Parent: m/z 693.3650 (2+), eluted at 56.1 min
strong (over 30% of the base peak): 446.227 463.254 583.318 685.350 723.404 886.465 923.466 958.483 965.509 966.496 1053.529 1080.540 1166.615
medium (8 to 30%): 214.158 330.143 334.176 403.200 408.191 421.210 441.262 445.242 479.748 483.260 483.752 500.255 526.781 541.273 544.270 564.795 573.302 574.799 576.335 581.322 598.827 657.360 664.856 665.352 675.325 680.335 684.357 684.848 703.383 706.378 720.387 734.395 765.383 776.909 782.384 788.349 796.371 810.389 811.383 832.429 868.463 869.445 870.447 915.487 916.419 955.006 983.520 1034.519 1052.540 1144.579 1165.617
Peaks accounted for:
* 966.50 = y8-NH3
* 583.32 = y10(2+)
* 723.40 = y6
* 446.23 = y4-NH3
* 923.47 = b8
* 886.47 = y7
* 463.25 = y4
* 965.51 = y8-H2O
* 685.35 = parent-NH3(2+) iso1
* 983.52 = y8
* 1052.54 = y9
* 665.35 = y11(2+) iso1
* 684.85 = parent-NH3(2+)
* 334.18 = b3
* 706.38 = y6-NH3
* 576.34 = y5
* 684.36 = parent-H2O(2+)
* 483.26 = y8-H2O(2+)
* 1034.52 = y9-H2O
* 1165.62 = y10
* 810.39 = b7
* 445.24 = y4-H2O
* 408.19 = int(PYF)
* 664.86 = y11(2+)
* 483.75 = y8-NH3(2+)
* 574.80 = y10-NH3(2+)
* 500.26 = b5
* 330.14 = int(S(-18.01)PY)
* 526.78 = y9(2+)
* 869.45 = y7-NH3
* 403.20 = b4
* 868.46 = y7-H2O
* 782.38 = a7
First choice: GYIS(-18.01)PYFINTTK, probability 0.75

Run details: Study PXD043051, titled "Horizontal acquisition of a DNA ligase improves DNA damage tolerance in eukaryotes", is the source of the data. In terms of species, the sample is from Adineta vaga. Recorded for this sample: material: whole animal soluble protein extract. Proteolysis: trypsin. The experiment used timsTOF Pro as its mass spectrometer.